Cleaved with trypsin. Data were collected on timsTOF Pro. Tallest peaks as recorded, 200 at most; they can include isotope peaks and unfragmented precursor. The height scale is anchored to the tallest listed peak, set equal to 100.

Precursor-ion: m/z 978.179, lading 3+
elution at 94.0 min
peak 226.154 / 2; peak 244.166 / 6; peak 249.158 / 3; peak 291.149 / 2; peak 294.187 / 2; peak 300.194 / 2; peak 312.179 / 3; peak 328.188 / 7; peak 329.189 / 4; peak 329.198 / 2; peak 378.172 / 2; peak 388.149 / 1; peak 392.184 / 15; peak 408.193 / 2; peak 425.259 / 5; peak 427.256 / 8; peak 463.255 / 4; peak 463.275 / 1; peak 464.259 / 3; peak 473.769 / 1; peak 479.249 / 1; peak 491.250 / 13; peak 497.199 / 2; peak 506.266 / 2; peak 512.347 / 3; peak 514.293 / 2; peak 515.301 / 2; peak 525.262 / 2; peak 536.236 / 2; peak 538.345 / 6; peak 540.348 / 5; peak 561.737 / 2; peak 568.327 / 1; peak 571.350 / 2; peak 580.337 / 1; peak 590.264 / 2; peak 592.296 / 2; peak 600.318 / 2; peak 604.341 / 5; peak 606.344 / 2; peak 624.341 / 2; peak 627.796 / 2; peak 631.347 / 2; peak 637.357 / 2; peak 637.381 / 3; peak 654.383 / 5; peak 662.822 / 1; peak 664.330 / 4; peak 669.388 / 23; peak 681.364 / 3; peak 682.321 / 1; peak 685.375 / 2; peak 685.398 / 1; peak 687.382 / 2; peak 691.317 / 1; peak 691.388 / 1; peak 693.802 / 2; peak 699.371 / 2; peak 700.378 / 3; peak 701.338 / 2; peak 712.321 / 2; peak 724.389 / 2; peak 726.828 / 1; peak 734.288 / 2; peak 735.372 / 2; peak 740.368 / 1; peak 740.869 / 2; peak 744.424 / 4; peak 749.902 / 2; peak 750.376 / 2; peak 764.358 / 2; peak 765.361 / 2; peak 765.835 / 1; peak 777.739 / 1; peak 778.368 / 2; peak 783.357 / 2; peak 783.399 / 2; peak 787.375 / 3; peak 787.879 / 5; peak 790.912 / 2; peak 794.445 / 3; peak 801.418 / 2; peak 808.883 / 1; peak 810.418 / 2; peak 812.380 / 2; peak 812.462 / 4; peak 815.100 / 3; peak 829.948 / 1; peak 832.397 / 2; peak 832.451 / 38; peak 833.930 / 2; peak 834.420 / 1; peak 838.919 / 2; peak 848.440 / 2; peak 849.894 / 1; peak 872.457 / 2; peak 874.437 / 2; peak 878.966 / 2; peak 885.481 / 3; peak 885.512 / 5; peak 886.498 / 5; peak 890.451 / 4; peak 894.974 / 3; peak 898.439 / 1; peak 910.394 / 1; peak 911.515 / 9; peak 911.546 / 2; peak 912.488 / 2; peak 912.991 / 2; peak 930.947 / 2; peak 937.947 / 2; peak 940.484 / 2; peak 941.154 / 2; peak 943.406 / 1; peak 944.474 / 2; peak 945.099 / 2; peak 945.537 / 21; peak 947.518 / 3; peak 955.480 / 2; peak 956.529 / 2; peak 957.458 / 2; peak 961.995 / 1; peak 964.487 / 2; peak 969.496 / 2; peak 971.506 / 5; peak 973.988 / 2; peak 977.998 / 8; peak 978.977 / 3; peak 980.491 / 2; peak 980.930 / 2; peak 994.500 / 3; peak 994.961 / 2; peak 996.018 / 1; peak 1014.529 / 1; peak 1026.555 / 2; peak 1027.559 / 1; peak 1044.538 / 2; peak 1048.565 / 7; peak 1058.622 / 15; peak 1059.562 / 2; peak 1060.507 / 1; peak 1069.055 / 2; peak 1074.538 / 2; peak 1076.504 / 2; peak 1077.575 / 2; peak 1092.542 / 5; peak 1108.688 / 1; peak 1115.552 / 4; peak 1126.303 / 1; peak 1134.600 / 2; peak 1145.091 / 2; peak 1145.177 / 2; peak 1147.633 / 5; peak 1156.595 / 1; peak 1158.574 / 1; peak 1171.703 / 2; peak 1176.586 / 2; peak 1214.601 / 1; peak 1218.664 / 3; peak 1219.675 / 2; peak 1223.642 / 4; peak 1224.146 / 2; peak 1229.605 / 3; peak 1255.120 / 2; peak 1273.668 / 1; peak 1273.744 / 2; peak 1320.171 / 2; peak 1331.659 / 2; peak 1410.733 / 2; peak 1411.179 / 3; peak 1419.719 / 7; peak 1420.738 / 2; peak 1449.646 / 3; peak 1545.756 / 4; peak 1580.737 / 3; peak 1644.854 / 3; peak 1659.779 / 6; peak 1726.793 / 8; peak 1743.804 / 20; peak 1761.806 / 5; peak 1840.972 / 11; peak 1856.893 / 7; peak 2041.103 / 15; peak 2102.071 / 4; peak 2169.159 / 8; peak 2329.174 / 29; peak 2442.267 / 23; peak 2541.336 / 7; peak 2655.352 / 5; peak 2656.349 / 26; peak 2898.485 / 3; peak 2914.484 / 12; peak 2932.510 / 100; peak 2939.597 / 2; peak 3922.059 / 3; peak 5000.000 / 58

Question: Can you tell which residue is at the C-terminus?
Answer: Arginine, written R.

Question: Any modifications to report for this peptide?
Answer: Yes, the peptide is modified: carbamidomethylation on C6.

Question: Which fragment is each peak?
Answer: 312.18 y2; 425.26 y3; 538.35 y4; 669.39 y5; 832.45 y6; 945.54 y7; 1058.62 y8; 1171.70 y9; 744.42 y12²⁺; 1840.97 y15; 2041.10 y17; 2169.16 y18; 2329.17 y19; 2442.27 y20; 2541.34 y21; 2656.35 y22; 940.48 y23³⁺; 392.18 b3; 491.25 b4; 604.34 b5; 764.36 b6; 1092.54 b9; 1229.61 b10; 787.38 b13²⁺; 1761.81 b15; 937.95 b16²⁺; 994.50 b17²⁺; 912.49 y15-NH3²⁺; 962.00 y16-NH3²⁺; 1156.60 y19-NH3²⁺; 1320.17 y22-NH3²⁺; 1074.54 b9-H2O; 778.37 b13-H2O²⁺; 1743.80 b15-H2O; 1856.89 b16-H2O; 249.16 a2; 463.26 a4; 2932.51 precursor; 328.19 int DVL; 408.19 int LYM; 329.19 int DVL isotope; 765.36 b6 isotope; 787.88 b13²⁺ isotope; 912.99 y15-NH3²⁺ isotope

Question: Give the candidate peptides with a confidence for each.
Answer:
#1 LYDVLC[+57.0215]QTVHTDQSTLLLYMLLHR (confidence 0.99)